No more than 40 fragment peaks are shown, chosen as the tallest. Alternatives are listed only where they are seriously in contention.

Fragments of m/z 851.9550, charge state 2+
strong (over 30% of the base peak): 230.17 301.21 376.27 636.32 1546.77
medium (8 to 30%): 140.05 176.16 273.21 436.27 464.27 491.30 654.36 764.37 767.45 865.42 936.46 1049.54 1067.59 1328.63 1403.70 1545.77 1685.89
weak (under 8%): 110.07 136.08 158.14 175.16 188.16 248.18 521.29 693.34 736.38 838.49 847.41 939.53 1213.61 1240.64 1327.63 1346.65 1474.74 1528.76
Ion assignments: 376.27 [y1], 491.30 [y2], 654.36 [y3], 767.45 [y4], 838.49 [y5], 939.53 [y6], 1067.59 [y8], 301.21 [b1], 464.27 [b2], 521.29 [b3], 636.32 [b4], 693.34 [b5], 764.37 [b6], 865.42 [b7], 936.46 [b8], 1049.54 [b9], 1327.63 [b11], 847.41 [b7-H2O], 273.21 [a1], 436.27 [a2], 736.38 [a6], 136.08 [immonium Y], 230.17 [intact tag]
ID: (+229.16)-AYGDGATALYDK(+229.16)
Conf.: high, 99%
Mods: a TMT 6/10/11-plex tag on the N-terminus and a TMT 6/10/11-plex tag on K12
Theoretical neutral mass: 1701.8979 Da
Precursor mass error: -1.5 ppm
Explained intensity: 74%
Bonds covered: 11 of 11
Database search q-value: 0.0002
Observed mass: 1701.895 Da
Residues whose order the peaks leave open: none

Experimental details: Sample from Nematostella vectensis. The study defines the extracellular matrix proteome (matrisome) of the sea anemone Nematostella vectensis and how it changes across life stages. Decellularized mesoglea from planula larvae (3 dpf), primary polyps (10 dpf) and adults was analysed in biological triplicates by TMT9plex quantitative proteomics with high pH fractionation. Peptides were produced with trypsin as the protease. Mass spectrometer used: Q Exactive.